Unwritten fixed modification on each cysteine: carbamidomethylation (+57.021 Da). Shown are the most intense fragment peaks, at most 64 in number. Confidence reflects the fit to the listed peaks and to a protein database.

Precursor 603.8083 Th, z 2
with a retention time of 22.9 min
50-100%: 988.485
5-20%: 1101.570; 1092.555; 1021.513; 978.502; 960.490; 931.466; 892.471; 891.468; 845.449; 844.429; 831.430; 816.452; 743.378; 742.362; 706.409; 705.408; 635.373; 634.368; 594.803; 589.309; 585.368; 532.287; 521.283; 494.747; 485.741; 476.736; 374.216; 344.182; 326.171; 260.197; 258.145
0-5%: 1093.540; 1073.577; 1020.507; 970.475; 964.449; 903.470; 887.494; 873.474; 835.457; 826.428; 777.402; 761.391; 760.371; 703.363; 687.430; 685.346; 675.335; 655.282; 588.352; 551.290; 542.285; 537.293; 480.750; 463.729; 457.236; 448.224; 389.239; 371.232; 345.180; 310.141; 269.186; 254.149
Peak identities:
258.15,y3-H2O+
345.18,y4-H2O+
457.24,b9-H2O++
480.75,y10-H2O++
485.74,b10-H2O++
494.75,b10++
532.29,b4+
537.29,y11-H2O++
542.29,b11-H2O++
551.29,b11++
589.31,b5+
594.80,p-H2O++
675.34,y8+
743.38,b7+
826.43,b8-H2O+
831.43,y9+
844.43,b8+
903.47,a9+
931.47,b9+
960.49,y10-H2O+
970.48,b10-H2O+
978.50,y10+
988.49,b10+
1073.58,y11-H2O+
1101.57,b11+
Likeliest peptide: DIFRGPGTSGLS
Confidence: 0.99
Modifications: none | Mass error: -1.7 ppm | Backbone bonds with an ion: 9 of 11 | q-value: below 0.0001 | Species: Myxococcus xanthus | Measured neutral mass: 1205.602 Da

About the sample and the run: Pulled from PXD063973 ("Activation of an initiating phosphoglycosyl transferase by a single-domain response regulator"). Species of origin: Myxococcus xanthus DK 1622. Recorded for this sample: strain: DK1622 background; material: cells. Proteolysis was carried out with trypsin. Note that the data were acquired on Orbitrap Exploris 480 with HCD fragmentation.